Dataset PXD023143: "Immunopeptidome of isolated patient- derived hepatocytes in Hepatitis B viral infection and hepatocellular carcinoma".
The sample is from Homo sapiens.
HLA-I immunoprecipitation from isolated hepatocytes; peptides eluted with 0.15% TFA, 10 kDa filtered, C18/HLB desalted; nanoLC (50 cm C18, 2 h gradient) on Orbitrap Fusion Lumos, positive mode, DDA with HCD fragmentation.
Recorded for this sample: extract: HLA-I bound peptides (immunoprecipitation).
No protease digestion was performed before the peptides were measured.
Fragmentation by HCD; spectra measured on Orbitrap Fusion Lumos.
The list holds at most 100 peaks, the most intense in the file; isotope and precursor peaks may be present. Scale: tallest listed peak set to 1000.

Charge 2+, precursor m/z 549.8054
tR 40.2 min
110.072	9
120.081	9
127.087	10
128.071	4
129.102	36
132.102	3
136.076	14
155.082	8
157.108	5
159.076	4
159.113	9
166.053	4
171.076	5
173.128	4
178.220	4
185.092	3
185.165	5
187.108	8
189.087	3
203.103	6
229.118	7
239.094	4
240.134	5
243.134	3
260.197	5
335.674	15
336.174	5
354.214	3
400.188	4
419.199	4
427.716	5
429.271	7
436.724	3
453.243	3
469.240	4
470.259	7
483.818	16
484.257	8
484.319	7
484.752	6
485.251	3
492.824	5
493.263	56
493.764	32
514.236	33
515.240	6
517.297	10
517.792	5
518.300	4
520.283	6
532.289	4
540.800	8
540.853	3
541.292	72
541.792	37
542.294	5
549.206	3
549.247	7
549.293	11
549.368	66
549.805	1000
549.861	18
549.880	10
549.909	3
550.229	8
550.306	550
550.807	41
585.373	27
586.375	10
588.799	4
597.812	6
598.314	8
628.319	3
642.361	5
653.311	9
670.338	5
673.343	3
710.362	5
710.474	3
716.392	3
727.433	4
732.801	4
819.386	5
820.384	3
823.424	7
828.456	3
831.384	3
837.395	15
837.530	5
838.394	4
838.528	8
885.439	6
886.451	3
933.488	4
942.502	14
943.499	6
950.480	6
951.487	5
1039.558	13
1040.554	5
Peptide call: RNQDRPSLL
Match probability: 0.99
Alternative assignments: none in contention
Mass error: +1.9 ppm
Matched intensity: 53%
Bonds covered: 6 of 8
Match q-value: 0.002
From protein: Ceramide synthase 2 (CERS2, Q96G23)
Residues: 122-130
Taxon: Homo sapiens
Stretches of unproven order: Q3-D4, P6-S7
Peaks accounted for: 549.805 precursor²⁺ | 541.292 precursor-NH3²⁺ | 541.792 precursor-NH3²⁺ iso1 | 514.236 b4 | 585.373 y5 | 837.395 b7-NH3 | 335.674 b5²⁺ | 942.502 y8 | 586.375 y5 iso1 | 653.311 b5-NH3 | 484.257 b8²⁺ | 540.800 precursor-H2O²⁺ | 429.271 y4 | 515.240 b4 iso1 | 950.480 b8-NH3 | 943.499 y8 iso1 | 951.487 b8-NH3 iso1 | 670.338 b5 | 336.174 b5²⁺ iso1 | 542.294 precursor-NH3²⁺ iso2 | 427.716 b7²⁺ | 419.199 b7-NH3²⁺ | 838.394 b7-NH3 iso1 | 828.456 y7 | 132.102 y1